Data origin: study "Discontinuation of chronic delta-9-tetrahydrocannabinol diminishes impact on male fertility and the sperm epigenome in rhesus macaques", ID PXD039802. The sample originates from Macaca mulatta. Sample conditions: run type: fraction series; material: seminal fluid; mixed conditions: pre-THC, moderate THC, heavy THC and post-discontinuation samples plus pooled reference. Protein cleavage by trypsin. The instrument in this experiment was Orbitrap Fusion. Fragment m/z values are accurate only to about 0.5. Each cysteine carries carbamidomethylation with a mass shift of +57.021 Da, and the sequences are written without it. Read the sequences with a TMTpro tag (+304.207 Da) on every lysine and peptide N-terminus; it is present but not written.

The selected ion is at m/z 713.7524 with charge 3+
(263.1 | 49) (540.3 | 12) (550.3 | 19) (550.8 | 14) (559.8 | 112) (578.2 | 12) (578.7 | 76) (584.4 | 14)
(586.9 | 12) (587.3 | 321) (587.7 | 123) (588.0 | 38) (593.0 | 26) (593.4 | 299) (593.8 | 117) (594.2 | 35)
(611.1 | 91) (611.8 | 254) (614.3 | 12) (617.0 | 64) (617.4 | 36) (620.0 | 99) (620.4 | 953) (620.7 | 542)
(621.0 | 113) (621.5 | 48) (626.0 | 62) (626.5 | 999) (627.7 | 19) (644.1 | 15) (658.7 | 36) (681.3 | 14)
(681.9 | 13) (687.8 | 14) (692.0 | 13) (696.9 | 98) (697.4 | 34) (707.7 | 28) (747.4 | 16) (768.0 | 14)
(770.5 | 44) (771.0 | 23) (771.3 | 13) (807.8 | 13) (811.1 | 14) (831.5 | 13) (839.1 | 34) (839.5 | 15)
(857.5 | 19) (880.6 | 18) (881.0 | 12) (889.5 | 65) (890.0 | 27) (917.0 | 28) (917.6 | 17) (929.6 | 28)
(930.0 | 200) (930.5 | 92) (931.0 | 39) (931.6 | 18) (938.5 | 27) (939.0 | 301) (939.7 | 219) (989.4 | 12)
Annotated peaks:
mz,ion
263.1,y2
559.8,b9^3+
593.4,b10^3+
626.5,b11^3+
696.9,b7^2+
770.5,b8^2+
839.1,b9^2+
889.5,b10^2+
930.0,b11-H2O^2+
939.0,b11^2+
Top hit: KTLQALEFHTVPF, probability 65%; something else, probability 35%
Observed mass: 2138.235 Da